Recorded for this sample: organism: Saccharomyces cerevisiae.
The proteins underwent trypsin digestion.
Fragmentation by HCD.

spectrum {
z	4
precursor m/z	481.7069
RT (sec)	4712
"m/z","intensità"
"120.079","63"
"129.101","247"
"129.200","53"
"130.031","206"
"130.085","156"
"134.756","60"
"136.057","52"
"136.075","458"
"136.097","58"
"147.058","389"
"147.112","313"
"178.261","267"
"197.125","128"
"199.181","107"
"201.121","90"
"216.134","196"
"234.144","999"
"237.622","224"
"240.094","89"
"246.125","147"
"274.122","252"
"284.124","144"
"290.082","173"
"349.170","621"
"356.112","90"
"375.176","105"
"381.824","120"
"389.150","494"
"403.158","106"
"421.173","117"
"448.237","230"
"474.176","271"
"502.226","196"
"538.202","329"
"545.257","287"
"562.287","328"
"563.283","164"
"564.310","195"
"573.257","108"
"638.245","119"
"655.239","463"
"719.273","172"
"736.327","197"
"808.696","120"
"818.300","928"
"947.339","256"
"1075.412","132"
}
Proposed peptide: VC(pam)DIEYEQLC(pam)NVDSK and an aluminium ion in place of three protons (+23.958 Da), position not fixed by the fragments, 0.40
Fragment assignments: y2 (234.144), b6 (818.300), y3 (349.170), b3 (389.150), b5 (655.239), immonium Y (136.075), y5 (562.287), y1 (147.112), y5-NH3 (545.257), b7 (947.339), b2 (274.122), y1-H2O (129.101), y4 (448.237), y6 (736.327), y2-H2O (216.134), b4 (502.226), internal-C[+71.0371]D (290.082), y1-NH3 (130.085), a2 (246.125), b8 (1075.412), internal-YEQ (421.173), internal-YEQ-H2O (403.158)